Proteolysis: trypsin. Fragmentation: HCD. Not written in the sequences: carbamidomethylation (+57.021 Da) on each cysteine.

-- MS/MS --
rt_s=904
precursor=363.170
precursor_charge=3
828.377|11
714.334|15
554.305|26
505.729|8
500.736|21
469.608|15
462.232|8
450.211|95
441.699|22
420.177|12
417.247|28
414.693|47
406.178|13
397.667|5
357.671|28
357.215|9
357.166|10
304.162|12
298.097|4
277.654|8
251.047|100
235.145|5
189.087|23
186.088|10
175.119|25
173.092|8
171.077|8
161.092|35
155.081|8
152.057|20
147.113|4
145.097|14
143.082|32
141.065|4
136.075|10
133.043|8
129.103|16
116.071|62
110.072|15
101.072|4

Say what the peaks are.
- 110.072: Imm-H
- 133.043: Imm-C(cam)
- 145.097: int TA-CO
- 155.081: int TA-H2O
- 161.092: a(2)+
- 171.077: b(2)-H2O+
- 173.092: int TA
- 175.119: y(1)+
- 186.088: int AN
- 189.087: b(2)+
- 277.654: y(4)++
- 298.097: int CH
- 304.162: y(2)+
- 357.166: precursor-H2O+++
- 357.671: y(5)++
- 406.178: y(6)-NH3++
- 414.693: y(6)++
- 417.247: y(3)+
- 441.699: y(7)-NH3++
- 450.211: y(7)++
- 500.736: y(8)++
- 554.305: y(4)+
- 714.334: y(5)+
- 828.377: y(6)+

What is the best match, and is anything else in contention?
STANCHLER
Match probability: 0.99

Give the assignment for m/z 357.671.
The peak at m/z 357.671 is assigned to y(5)++, which represents the last 5 residues (CHLER), charge 2+.